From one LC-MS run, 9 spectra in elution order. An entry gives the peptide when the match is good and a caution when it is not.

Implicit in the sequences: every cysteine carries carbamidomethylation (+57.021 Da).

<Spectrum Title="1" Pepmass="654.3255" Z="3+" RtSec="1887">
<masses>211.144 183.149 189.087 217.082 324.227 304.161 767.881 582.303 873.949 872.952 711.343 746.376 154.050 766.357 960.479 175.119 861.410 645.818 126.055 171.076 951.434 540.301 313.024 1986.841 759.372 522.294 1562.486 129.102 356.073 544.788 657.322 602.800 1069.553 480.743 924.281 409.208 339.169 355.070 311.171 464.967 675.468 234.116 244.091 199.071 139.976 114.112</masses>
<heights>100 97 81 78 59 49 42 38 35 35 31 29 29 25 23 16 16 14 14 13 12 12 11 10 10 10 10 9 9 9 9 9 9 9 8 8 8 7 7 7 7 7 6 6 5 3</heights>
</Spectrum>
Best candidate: SEPLLMSDKVDANKEER - firm, 99%
Modified residues: none | Monoisotopic mass: 1959.9572 Da | Neutral mass: 1959.955 Da
Peaks accounted for:
mz,ion
175.119,y1
304.161,y2
746.376,y6
861.410,y7
960.479,y8
480.743,y8++
544.788,y9++
645.818,y11++
711.343,y12++
767.881,y13++
872.952,y15++
582.303,y15+++
217.082,b2
540.301,b5
657.322,y5-H2O
759.372,y13-NH3++
199.071,b2-H2O
409.208,b4-H2O
522.294,b5-H2O
189.087,a2
183.149,int(PL-CO)
211.144,int(PL)
324.227,int(PLL)

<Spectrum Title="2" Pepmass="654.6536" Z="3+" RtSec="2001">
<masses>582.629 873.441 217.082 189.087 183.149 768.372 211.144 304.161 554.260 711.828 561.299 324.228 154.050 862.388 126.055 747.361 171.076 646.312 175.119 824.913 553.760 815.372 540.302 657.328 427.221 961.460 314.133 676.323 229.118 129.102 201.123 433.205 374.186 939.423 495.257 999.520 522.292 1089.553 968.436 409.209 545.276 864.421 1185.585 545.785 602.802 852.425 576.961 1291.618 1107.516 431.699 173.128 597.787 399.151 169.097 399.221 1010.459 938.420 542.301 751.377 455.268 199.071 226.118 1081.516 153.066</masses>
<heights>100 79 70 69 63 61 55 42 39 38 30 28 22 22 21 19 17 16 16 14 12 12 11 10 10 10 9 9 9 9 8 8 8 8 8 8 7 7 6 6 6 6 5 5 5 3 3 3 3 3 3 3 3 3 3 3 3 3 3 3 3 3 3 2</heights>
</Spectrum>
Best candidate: SEPLLMSDKVDAN(deam)KEER - firm, 99%
Modified residues: deamidation on N13 | Monoisotopic mass: 1960.9412 Da | Neutral mass: 1960.939 Da
Peaks accounted for:
mz,ion
175.119,y1
304.161,y2
433.205,y3
561.299,y4
676.323,y5
747.361,y6
374.186,y6++
862.388,y7
431.699,y7++
961.460,y8
1089.553,y9
545.276,y9++
1291.618,y11
646.312,y11++
711.828,y12++
768.372,y13++
824.913,y14++
873.441,y15++
582.629,y15+++
217.082,b2
314.133,b3
427.221,b4
540.302,b5
199.071,b2-H2O
409.209,b4-H2O
522.292,b5-H2O
189.087,a2
399.221,a4
183.149,int(PL-CO)
211.144,int(PL)
324.228,int(PLL)
455.268,int(PLLM)
542.301,int(PLLMS)
657.328,int(PLLMSD)

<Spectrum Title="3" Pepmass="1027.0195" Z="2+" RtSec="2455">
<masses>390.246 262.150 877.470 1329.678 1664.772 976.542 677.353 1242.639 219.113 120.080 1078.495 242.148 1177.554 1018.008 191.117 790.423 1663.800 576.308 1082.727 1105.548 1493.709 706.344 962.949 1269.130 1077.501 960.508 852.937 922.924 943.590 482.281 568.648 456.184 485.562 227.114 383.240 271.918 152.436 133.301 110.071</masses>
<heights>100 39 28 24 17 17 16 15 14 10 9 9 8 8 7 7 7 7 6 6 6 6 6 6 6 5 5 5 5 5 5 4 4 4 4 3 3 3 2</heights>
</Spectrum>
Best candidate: AFLQTYSHEVSLTADSRK - good, 90%
Modified residues: none | Monoisotopic mass: 2052.0276 Da | Neutral mass: 2052.024 Da
Peaks accounted for:
mz,ion
390.246,y3
576.308,y5
677.353,y6
877.470,y8
976.542,y9
1242.639,y11
1329.678,y12
219.113,b2
1077.501,b9
1663.800,b15
191.117,a2
1018.008,p-H2O++
242.148,int(LQ)
110.071,H immonium
120.080,F immonium

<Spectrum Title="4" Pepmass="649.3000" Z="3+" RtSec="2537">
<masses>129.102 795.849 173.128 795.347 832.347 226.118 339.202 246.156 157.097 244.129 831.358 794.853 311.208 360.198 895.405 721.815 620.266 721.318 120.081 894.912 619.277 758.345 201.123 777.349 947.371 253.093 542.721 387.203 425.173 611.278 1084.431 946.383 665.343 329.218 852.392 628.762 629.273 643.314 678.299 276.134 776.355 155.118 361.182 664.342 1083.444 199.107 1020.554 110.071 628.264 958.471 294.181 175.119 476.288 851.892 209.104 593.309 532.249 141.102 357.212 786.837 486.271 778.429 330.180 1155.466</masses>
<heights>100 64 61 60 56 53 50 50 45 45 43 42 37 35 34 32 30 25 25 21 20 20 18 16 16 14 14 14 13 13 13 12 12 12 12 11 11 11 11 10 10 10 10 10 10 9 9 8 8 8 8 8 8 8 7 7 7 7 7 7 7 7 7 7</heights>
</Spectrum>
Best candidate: GVSIFSVTAHDPDSGDN(deam)AR - firm, 99%
Modified residues: deamidation on N17 | Monoisotopic mass: 1944.8813 Da | Neutral mass: 1944.878 Da
Peaks accounted for:
mz,ion
175.119,y1
246.156,y2
361.182,y3
620.266,y6
832.347,y8
947.371,y9
1084.431,y10
542.721,y10++
1155.466,y11
628.762,y12++
678.299,y13++
721.815,y14++
795.347,y15++
851.892,y16++
895.405,y17++
157.097,b2
244.129,b3
357.212,b4
786.837,y15-NH3++
226.118,b3-H2O
339.202,b4-H2O
486.271,b5-H2O
129.102,a2
329.218,a4
173.128,int(SI-CO)
201.123,int(SI)
209.104,int(AH)
253.093,int(HD)
110.071,H immonium
120.081,F immonium
795.849,y15++ isotope
852.392,y16++ isotope

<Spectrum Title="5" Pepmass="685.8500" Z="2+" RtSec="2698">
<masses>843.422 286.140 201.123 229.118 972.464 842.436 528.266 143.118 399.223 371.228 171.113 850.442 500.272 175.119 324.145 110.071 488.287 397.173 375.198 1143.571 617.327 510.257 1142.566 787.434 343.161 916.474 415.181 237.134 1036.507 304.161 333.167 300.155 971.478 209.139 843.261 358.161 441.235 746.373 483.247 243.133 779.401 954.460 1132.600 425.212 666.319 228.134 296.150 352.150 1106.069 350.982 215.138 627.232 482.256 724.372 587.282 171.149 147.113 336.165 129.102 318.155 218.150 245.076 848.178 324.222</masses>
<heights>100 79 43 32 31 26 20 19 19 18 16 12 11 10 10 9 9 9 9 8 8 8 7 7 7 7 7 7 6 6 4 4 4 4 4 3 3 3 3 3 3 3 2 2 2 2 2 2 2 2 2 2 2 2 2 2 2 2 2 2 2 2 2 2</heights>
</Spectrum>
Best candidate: DLGLEPQ(deam)ELAER - good, 90%
Modified residues: deamidation on Q7 | Monoisotopic mass: 1369.6725 Da | Neutral mass: 1369.685 Da
Peaks accounted for:
mz,ion
175.119,y1
304.161,y2
375.198,y3
488.287,y4
617.327,y5
746.373,y6
843.422,y7
972.464,y8
1142.566,y10
229.118,b2
286.140,b3
399.223,b4
528.266,b5
954.460,y8-H2O
510.257,b5-H2O
201.123,a2
371.228,a4
500.272,a5
143.118,int(LG-CO)
171.113,int(LG)
215.138,int(LE-CO)
243.133,int(LE)
300.155,int(GLE)
1143.571,y10 isotope

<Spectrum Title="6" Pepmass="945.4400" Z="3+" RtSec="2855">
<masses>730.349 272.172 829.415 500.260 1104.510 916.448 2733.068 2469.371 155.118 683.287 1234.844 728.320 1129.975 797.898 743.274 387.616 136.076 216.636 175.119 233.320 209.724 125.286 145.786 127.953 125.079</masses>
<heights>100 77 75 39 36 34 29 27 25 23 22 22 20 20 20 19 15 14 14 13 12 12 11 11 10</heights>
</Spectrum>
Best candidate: VADVNDNPPNFPQASYSTSVTENNPR picked at isotope +1 - good, 90%
Modified residues: none | Monoisotopic mass: 2832.2951 Da | Neutral mass: 2833.298 Da (M+1 peak)
Peaks accounted for:
mz,ion
175.119,y1
272.172,y2
500.260,y4
730.349,y6
829.415,y7
916.448,y8
728.320,b7
136.076,Y immonium

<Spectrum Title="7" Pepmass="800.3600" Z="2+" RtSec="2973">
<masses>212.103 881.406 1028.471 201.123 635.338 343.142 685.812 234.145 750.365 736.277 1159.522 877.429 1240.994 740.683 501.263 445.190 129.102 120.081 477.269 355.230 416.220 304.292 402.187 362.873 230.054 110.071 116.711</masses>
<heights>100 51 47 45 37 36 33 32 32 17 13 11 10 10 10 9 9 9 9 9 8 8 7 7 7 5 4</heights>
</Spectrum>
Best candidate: DIPNMFMDSAGSVSK picked at isotope +1 - good, 90%
Modified residues: none | Monoisotopic mass: 1597.7116 Da | Neutral mass: 1598.705 Da (M+1 peak)
Peaks accounted for:
mz,ion
234.145,y2
477.269,y5
635.338,y7
750.365,y8
881.406,y9
1028.471,y10
1159.522,y11
685.812,y13++
129.102,y1-H2O
201.123,a2
212.103,int(PN)
343.142,int(PNM)
736.277,int(PNMFMD)
120.081,F immonium

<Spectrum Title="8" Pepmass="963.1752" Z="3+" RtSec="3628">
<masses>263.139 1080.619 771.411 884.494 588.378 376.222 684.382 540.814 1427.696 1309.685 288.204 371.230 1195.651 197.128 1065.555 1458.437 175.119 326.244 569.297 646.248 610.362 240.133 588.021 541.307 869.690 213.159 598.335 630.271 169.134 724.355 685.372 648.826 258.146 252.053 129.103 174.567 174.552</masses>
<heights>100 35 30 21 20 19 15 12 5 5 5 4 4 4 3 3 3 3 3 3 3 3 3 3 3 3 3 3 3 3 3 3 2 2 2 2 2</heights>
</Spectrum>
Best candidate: EKETVHDLLLTALDGGDPVLSGTTHIR - good, 90%
Modified residues: none | Monoisotopic mass: 2886.5087 Da | Neutral mass: 2886.504 Da
Peaks accounted for:
mz,ion
175.119,y1
288.204,y2
684.382,y6
771.411,y7
884.494,y8
1080.619,y10
540.814,y10++
1195.651,y11
598.335,y11++
1309.685,y13
258.146,b2
724.355,b6
1065.555,b9
240.133,b2-H2O
569.297,b5-H2O
169.134,int(PV-CO)
197.128,int(PV)
213.159,int(VL)

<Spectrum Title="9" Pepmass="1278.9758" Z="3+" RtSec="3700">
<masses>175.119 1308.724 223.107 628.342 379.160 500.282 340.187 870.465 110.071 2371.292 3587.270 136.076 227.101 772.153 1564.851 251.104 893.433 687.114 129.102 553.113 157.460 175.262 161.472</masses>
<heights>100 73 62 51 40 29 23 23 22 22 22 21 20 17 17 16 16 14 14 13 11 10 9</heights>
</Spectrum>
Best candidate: SYQLSSNLHFSLDVVSGTDGQKYPELVLEQPLDR - tentative, 60%
Neutral mass: 3833.906 Da
Peaks accounted for:
mz,ion
175.119,y1
500.282,y4
628.342,y5
870.465,y7
1308.724,y11
251.104,b2
379.160,b3
893.433,b8
223.107,a2
227.101,int(PE)
340.187,int(PEL)
110.071,H immonium
136.076,Y immonium

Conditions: The sample originates from Homo sapiens. The proteins were cleaved with trypsin. Frag. method: HCD.